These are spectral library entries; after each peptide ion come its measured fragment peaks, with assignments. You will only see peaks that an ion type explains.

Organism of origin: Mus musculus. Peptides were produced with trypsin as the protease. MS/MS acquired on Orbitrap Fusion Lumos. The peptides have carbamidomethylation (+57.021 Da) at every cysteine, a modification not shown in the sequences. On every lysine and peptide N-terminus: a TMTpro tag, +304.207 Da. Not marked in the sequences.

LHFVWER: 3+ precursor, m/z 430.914
(110.071, 746) [imm H]
(120.081, 573) [imm F]
(158.092, 46) [y1-17]
(159.092, 141) [imm W]
(175.119, 307) [y1]
(285.135, 53) [HF internal]
(286.154, 41) [y2-18]
(287.134, 89) [y2-17]
(304.162, 52) [y2]
(305.214, 339) [whole tag]
(316.129, 53) [WE internal]
(390.303, 336) [a1]
(418.298, 1000) [b1]
(473.214, 103) [y3-17]
(490.241, 287) [y3]
(527.362, 183) [a2]
(555.357, 385) [b2]
(589.309, 347) [y4]
(736.377, 344) [y5]
(873.436, 70) [y6]
Estimated probability: 99%

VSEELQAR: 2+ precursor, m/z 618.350
(112.087, 99) [imm R-17]
(158.092, 301) [y1-17]
(175.119, 1000) [y1]
(229.129, 131) [y2-17]
(246.156, 108) [y2]
(305.214, 486) [whole tag]
(328.113, 85) [SEE-18 internal]
(346.124, 470) [SEE internal]
(357.187, 73) [y3-17]
(374.214, 100) [y3]
(376.288, 180) [a1]
(404.282, 262) [b1]
(459.209, 86) [SEEL internal]
(473.304, 71) [b2-18]
(487.297, 693) [y4]
(491.310, 144) [b2]
(616.341, 479) [y5]
(620.356, 313) [b3]
(721.404, 134) [a4]
(745.382, 101) [y6]
(749.399, 767) [b4]
(832.414, 237) [y7]
(834.489, 67) [a5]
(862.482, 137) [b5]
Estimated probability: 99%

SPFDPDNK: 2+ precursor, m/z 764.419
(120.080, 103) [imm F]
(213.087, 62) [DP internal]
(305.214, 730) [whole tag]
(327.129, 43) [PDN internal]
(360.155, 193) [PFD internal]
(364.251, 263) [a1]
(392.246, 770) [b1]
(451.319, 572) [y1]
(461.303, 41) [a2]
(548.336, 46) [y2-17]
(565.362, 451) [y2]
(572.234, 45) [PFDPD internal]
(608.371, 121) [a3]
(636.366, 94) [b3]
(680.389, 68) [y3]
(751.393, 757) [b4]
(760.415, 45) [y4-17]
(777.441, 1000) [y4]
(892.468, 72) [y5]
(963.471, 74) [b6]
(1136.588, 139) [y7]
Estimated probability: 99%